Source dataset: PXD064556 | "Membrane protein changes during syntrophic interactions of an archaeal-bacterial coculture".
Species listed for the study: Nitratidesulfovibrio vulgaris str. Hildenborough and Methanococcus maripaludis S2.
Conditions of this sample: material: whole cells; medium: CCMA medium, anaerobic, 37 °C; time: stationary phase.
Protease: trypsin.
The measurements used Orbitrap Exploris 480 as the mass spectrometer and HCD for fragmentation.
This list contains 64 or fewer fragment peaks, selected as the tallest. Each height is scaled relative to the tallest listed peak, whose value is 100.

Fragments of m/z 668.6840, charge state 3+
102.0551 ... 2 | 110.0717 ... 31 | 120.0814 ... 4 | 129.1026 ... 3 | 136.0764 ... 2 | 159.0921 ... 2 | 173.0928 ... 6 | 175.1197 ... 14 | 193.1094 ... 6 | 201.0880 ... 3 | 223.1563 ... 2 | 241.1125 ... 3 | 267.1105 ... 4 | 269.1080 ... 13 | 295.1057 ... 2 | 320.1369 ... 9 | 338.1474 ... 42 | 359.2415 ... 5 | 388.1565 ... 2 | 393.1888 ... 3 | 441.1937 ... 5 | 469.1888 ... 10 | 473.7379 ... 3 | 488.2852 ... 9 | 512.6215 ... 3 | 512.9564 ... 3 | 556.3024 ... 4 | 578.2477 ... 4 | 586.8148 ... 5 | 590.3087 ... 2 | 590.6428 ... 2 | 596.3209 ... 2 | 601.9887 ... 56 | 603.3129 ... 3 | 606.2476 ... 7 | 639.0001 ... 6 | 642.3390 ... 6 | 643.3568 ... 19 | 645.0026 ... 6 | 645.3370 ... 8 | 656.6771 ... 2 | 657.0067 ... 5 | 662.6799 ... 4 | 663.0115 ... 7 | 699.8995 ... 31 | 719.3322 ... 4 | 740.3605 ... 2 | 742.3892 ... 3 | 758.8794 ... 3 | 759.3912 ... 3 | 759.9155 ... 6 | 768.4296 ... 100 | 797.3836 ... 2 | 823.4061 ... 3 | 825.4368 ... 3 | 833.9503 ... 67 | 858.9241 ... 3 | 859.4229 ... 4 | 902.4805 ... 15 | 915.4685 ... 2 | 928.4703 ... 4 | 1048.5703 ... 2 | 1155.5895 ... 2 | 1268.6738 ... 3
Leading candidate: AEHMHILNLWRDEALR
Match confidence: very high, 99%
Also possible: none close
Chemical formula: C88H138N28O24S; Calculated mass: 2003.0159 Da; Explained intensity: 88%; Source protein: Cytochrome c family protein (DVU_1288, Q72CJ5); Organism: Nitratidesulfovibrio vulgaris; Observed mass: 2003.030 Da; Residues whose order the peaks leave open: L9-R11
Marked peaks:
ion	m/z
immonium E	102.06
immonium H	110.07
immonium W	159.09
a2	173.09
y1	175.12
b2	201.09
internal HM-CO	241.11
internal EH	267.11
internal HM	269.11
b3-H2O	320.14
b3	338.15
y3	359.24
a4	441.19
b4	469.19
b8++	473.74
y4	488.29
y13+++	556.30
y9++	586.81
y14+++	601.99
y5	603.31
b5	606.25
y10++	643.36
y15+++	645.00
y15+++ isotope	645.34
p-H2O+++	662.68
p-NH3+++	663.01
y11++	699.90
b6	719.33
y6-NH3	742.39
b12++	758.88
y12-NH3++	759.92
y12++	768.43
b13++	823.41
y13-NH3++	825.44
y13++	833.95
b14++	858.92
b14++ isotope	859.42
y14++	902.48
b15++	915.47
y7-NH3	928.47
y9-NH3	1155.59
y10-NH3	1268.67